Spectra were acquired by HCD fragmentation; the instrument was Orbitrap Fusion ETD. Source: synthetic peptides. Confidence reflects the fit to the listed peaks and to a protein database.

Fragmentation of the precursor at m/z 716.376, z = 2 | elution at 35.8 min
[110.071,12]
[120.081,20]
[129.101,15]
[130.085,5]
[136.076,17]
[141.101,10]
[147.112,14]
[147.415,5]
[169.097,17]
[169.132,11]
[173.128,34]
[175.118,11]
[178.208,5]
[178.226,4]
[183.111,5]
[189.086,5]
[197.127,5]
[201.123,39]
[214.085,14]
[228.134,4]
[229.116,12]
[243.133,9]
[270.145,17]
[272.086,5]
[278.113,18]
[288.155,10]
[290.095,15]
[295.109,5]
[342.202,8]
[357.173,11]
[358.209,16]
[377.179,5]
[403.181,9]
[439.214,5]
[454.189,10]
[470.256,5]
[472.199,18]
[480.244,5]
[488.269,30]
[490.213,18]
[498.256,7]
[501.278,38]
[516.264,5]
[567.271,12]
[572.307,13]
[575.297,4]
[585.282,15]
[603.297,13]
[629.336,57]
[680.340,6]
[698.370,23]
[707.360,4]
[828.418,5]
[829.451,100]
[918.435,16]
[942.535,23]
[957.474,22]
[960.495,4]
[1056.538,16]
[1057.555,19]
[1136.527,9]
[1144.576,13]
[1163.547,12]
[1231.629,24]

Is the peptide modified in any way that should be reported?
No modification to report.

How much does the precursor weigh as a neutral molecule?
By the relation M = (m/z − 1.00728) × 2, M is 1430.737 Da.

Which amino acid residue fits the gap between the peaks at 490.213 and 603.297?
The gap equals 113.084 and corresponds to leucine or isoleucine (L/I), which has a residue mass of 113.084.

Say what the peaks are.
175.118,y1 +R
501.278,y5
629.336,y7 +GA
829.451,y9 +LS
942.535,y10 +I
1057.555,y11 +D
1231.629,y13 +SS
201.123,b2 +SL
288.155,b3 +S
490.213,b5 +SD
603.297,b6 +I
183.111,b2-H2O
270.145,b3-H2O
357.173,b4-H2O
472.199,b5-H2O
585.282,b6-H2O
698.370,b7-H2O
173.128,a2
575.297,a6
141.101,internal-AP-CO
169.097,internal-AP
229.116,internal-DI
272.086,internal-SSD-H2O
290.095,internal-SSD
342.202,internal-DIL
403.181,internal-LSSD

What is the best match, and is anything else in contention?
SLSSDILSGAPTAGR [0.99]

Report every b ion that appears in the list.
b2, b3, b5 and b6.